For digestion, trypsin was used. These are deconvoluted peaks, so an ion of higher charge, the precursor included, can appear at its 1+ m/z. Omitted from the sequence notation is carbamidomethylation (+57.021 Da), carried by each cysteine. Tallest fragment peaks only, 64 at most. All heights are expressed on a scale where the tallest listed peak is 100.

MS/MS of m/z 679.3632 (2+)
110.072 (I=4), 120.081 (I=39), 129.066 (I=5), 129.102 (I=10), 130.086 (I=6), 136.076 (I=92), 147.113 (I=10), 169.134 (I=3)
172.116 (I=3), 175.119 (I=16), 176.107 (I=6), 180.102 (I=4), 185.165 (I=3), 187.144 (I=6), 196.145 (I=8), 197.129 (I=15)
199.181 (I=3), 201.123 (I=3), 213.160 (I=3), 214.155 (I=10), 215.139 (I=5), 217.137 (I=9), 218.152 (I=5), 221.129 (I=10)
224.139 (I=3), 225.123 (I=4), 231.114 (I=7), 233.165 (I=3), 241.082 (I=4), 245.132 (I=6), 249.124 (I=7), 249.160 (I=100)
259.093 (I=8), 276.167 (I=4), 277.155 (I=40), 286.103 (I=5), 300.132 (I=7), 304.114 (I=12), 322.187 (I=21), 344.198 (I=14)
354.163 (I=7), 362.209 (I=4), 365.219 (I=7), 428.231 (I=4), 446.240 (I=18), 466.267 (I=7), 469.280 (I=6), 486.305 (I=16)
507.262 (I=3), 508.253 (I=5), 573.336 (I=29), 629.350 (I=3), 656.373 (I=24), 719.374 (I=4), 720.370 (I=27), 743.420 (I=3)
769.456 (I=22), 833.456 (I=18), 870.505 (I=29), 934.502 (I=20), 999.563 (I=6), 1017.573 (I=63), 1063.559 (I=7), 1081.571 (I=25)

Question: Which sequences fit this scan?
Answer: YIFTLM[Oxidation]SPLTR (secure, 99%)

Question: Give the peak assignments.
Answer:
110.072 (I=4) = unassigned, 120.081 (I=39) = Imm-F, 129.066 (I=5) = unassigned, 129.102 (I=10) = unassigned, 130.086 (I=6) = unassigned, 136.076 (I=92) = Imm-Y, 147.113 (I=10) = unassigned, 169.134 (I=3) = unassigned
172.116 (I=3) = unassigned, 175.119 (I=16) = y1, 176.107 (I=6) = unassigned, 180.102 (I=4) = unassigned, 185.165 (I=3) = unassigned, 187.144 (I=6) = int. TL-CO, 196.145 (I=8) = unassigned, 197.129 (I=15) = int. TL-H2O
199.181 (I=3) = unassigned, 201.123 (I=3) = unassigned, 213.160 (I=3) = unassigned, 214.155 (I=10) = unassigned, 215.139 (I=5) = int. TL, 217.137 (I=9) = unassigned, 218.152 (I=5) = unassigned, 221.129 (I=10) = int. FT-CO
224.139 (I=3) = unassigned, 225.123 (I=4) = unassigned, 231.114 (I=7) = int. FT-H2O, 233.165 (I=3) = unassigned, 241.082 (I=4) = unassigned, 245.132 (I=6) = unassigned, 249.124 (I=7) = int. FT, 249.160 (I=100) = a2
259.093 (I=8) = unassigned, 276.167 (I=4) = y2, 277.155 (I=40) = b2, 286.103 (I=5) = unassigned, 300.132 (I=7) = unassigned, 304.114 (I=12) = unassigned, 322.187 (I=21) = unassigned, 344.198 (I=14) = int. IFT-H2O
354.163 (I=7) = unassigned, 362.209 (I=4) = int. IFT, 365.219 (I=7) = unassigned, 428.231 (I=4) = unassigned, 446.240 (I=18) = unassigned, 466.267 (I=7) = unassigned, 469.280 (I=6) = y4-NH3, 486.305 (I=16) = y4
507.262 (I=3) = b4-H2O, 508.253 (I=5) = unassigned, 573.336 (I=29) = y5, 629.350 (I=3) = unassigned, 656.373 (I=24) = y6-CH4SO, 719.374 (I=4) = unassigned, 720.370 (I=27) = y6, 743.420 (I=3) = unassigned
769.456 (I=22) = y7-CH4SO, 833.456 (I=18) = y7, 870.505 (I=29) = y8-CH4SO, 934.502 (I=20) = y8, 999.563 (I=6) = unassigned, 1017.573 (I=63) = y9-CH4SO, 1063.559 (I=7) = y9-H2O, 1081.571 (I=25) = y9

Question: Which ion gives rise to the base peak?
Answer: What appears at m/z 249.160 is a2, namely the first 2 residues (YI), charge 1+, minus CO.

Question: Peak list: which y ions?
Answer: y1, y2, y4, y5, y6, y7, y8 and y9.

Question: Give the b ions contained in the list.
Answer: b2.

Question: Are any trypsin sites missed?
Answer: The peptide contains none.